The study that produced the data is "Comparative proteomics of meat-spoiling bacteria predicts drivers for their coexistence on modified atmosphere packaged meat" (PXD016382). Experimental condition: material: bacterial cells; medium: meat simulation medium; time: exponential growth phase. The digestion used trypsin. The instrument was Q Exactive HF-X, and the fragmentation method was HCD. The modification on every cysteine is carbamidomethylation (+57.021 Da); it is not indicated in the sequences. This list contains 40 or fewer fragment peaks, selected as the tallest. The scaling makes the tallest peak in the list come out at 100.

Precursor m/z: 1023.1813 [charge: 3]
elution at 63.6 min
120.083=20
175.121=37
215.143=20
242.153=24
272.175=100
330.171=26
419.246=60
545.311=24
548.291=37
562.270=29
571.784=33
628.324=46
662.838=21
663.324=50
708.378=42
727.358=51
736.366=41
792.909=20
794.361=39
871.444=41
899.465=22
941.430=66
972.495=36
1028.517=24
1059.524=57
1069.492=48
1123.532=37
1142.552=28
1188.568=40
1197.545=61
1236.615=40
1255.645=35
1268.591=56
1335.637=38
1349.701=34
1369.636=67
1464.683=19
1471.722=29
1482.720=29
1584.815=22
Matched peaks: 175.12 y1 +R, 272.18 y2 +P, 419.25 y3 +F, 548.29 y4 +E, 794.36 y6 +MD, 941.43 y7 +F, 1069.49 y8 +Q, 1197.55 y9 +Q, 1268.59 y10 +A, 1369.64 y11 +T, 1482.72 y12 +I, 899.47 b8, 1028.52 b9 +E, 1142.55 b10 +N, 571.78 b10^2+, 1255.65 b11 +I, 628.32 b11^2+, 1471.72 b13 +SE, 736.37 b13^2+, 1584.82 b14 +I, 792.91 b14^2+, 662.84 b12-H2O^2+, 663.32 b12-NH3^2+, 727.36 b13-H2O^2+, 215.14 int. IT, 330.17 int. ISE, 120.08 imm F
Best hit: ETADRLNVENISEIITAQQFMDEFPR via the M+1 peak (prob. 90%)
Modified residues: none
Molecular formula: C132H208N36O46S
Backbone bonds with an ion: 16 of 25